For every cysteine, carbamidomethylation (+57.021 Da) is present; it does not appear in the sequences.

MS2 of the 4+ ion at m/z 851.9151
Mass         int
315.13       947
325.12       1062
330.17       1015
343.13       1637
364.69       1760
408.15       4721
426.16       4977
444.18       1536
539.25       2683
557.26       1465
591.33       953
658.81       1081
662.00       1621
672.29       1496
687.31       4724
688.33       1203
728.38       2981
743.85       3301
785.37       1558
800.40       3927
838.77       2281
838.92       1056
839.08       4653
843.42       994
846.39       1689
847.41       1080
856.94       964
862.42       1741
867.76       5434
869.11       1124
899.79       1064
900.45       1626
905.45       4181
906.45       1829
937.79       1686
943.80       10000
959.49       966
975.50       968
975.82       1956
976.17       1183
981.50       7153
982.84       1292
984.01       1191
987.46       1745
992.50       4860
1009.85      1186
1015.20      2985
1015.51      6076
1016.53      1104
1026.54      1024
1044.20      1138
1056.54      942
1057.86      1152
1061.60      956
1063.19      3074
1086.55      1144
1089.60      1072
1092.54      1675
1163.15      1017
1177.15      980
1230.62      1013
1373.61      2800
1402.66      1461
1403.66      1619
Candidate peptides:
  ESGSTLDLSGSRETPSSILLGSNQGSDHSRSNK isolated at M+1	fairly confident, 90%
PTMs: none
Formula: C136H227N45O57
Protein: MYND-type zinc finger-containing chromatin reader ZMYND8 (ZMYND8, Q9ULU4)
Measured neutral mass: 3403.631 Da (M+1 peak)
What each peak is:
ion	m/z
internal TLD	330.17
b4-18	343.13
y6(2+)	364.69
b5-18	444.18
b6-18	557.26
y5	591.33
y12(2+)	658.81
y19(3+)	662.00
b7-18	672.29
y13(2+)	687.31
y6	728.38
y14(2+)	743.85
b8-18	785.37
y15(2+)	800.40
y7	843.42
b17(2+)	846.39
p-17(4+)	847.41
y16(2+)	856.94
y25(3+)	867.76
y17(2+)	900.45
y26(3+)	905.45
y27(3+)	943.80
b19(2+)	959.49
y28(3+)	981.50
y9	987.46
y19(2+)	992.50
y30(3+)	1044.20
y31(3+)	1063.19
y13	1373.61
b14-18	1402.66
b14-18 isotope	1403.66

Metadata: Material from Homo sapiens was analysed. Sample conditions: strain: U2OS; treatment: untreated; time: 0 h; extract: His10-SUMO-2 conjugate purification (denaturing). Digestion enzyme: trypsin. Frag. method: HCD.